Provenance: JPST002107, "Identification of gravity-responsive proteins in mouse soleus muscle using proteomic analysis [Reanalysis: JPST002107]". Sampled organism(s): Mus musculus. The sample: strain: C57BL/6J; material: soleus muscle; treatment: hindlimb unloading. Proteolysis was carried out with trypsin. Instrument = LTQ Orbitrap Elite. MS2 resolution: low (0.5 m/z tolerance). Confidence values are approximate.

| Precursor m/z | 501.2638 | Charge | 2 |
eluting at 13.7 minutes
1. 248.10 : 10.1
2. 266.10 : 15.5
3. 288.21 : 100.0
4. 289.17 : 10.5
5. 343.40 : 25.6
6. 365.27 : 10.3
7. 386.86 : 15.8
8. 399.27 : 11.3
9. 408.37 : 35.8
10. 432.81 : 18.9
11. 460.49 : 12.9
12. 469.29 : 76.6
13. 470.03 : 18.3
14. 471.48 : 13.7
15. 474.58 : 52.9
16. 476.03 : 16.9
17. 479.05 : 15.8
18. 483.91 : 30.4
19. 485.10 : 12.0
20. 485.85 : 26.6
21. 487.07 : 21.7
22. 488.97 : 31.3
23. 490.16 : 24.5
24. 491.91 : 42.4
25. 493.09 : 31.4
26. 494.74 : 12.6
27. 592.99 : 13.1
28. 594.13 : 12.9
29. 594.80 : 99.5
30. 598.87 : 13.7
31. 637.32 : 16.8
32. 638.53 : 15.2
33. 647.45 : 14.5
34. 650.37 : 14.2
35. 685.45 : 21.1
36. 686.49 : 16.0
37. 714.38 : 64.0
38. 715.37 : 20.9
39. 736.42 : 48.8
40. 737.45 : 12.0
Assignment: HKVSM(ox)DLR [almost certain, 99%]
PTMs: oxidation on M5
Mass error: +0.6 ppm
Bond coverage: 4 of 7
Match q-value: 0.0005
Protein match: Troponin I, slow skeletal muscle (Tnni1, Q9WUZ5)
Protein positions: 132-139
Organism: Mus musculus
Peak assignments:
m/z 248.10: b2-H2O
m/z 266.10: b2
m/z 288.21: y2
m/z 365.27: b3
m/z 432.81: y7²⁺
m/z 637.32: y5
m/z 714.38: b6
m/z 715.37: b6 M+1
m/z 736.42: y6
m/z 737.45: y6 M+1